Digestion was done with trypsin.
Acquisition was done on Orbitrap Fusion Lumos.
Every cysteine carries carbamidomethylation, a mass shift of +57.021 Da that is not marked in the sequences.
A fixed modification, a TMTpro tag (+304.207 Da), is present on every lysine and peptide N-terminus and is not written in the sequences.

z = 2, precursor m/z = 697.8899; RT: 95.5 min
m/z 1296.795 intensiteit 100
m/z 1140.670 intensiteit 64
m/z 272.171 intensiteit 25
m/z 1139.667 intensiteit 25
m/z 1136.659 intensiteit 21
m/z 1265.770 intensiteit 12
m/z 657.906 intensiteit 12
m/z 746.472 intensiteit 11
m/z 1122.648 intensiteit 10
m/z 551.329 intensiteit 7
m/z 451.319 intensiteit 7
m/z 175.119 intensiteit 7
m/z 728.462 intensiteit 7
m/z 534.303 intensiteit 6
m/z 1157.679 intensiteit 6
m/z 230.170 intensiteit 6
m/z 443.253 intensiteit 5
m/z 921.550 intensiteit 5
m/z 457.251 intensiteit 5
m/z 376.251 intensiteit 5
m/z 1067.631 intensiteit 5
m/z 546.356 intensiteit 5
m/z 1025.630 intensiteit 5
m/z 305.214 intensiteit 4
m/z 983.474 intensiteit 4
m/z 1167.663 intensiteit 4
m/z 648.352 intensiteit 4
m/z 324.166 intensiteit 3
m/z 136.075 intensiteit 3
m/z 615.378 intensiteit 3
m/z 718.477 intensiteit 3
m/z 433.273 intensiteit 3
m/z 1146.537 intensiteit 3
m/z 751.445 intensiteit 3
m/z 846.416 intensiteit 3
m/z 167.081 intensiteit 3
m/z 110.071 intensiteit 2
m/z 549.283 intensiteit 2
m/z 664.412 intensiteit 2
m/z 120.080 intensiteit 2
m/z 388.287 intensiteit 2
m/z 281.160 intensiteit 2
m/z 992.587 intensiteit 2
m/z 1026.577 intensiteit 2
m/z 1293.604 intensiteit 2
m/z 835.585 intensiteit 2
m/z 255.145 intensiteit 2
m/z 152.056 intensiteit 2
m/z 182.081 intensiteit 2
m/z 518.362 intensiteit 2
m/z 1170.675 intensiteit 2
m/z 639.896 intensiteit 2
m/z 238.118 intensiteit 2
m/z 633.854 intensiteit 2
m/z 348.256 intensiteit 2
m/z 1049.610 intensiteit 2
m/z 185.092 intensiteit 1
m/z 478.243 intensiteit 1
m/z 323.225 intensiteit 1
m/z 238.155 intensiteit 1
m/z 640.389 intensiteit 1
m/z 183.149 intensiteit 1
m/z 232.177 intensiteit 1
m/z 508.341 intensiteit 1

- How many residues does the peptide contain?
  Length: 10 residues.

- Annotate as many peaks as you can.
  - 175.119: y1
- 255.145: y2-NH3
- 272.171: y2
- 305.214: whole tag
- 348.256: a1
- 376.251: b1
- 433.273: b2
- 518.362: a3
- 546.356: b3
- 551.329: y5-H3PO4
- 615.378: b4-H2O
- 664.412: y6-H3PO4
- 718.477: a5
- 728.462: b5-H2O
- 746.472: b5
- 751.445: y7-H3PO4
- 921.550: y9-H3PO4
- 1025.630: b8-H3PO4

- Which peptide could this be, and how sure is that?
  1. AGLSLPLS[Phospho]PR | 99%

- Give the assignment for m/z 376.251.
  Peak m/z 376.251 -> b1: the first residue (A), charge 1+.

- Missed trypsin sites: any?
  No missed cleavages.

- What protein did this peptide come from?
  Parathyroid hormone/parathyroid hormone-related peptide receptor (Pth1r, P41593), residues 512 to 521.

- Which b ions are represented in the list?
  b1, b2, b3 and b5.